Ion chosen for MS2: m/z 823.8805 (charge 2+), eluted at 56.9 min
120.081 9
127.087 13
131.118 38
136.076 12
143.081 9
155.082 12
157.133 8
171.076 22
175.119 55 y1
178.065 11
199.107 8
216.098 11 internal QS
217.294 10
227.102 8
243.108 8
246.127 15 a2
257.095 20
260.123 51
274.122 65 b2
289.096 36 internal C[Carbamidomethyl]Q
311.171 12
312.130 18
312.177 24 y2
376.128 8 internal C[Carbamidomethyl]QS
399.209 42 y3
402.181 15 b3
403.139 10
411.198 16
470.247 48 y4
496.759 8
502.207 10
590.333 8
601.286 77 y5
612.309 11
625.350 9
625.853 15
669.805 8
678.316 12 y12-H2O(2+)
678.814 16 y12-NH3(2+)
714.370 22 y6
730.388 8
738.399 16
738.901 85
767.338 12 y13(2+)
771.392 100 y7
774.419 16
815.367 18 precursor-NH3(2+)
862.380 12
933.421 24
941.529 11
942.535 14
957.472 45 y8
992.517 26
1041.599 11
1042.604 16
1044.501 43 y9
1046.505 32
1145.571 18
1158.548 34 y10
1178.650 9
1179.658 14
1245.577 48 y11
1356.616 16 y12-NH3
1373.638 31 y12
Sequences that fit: {"LC[Carbamidomethyl]QSNSWGIMASHR": 0.99}
Modified residues: carbamidomethylation on C2; Calculated monoisotopic mass: 1645.7453 Da; Mass error: +0.7 ppm; Source protein: phosphopyruvate hydratase (A0A0F7SMS0); Protein positions: 361-374; Species: Phaffia rhodozyma; Observed mass: 1645.746 Da; Cleavage: one end was not made by the enzyme; Residues the ladder does not order: none

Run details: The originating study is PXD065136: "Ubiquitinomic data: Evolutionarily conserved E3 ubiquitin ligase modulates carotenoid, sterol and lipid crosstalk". Organism of origin: Phaffia rhodozyma. The sample: strain: CBS 6938; genotype: wild type; material: cells; time: 12 h culture; extract: K-ε-GG ubiquitin remnant peptide enrichment. Protease used: trypsin. These are HCD spectra acquired on Q Exactive HF-X.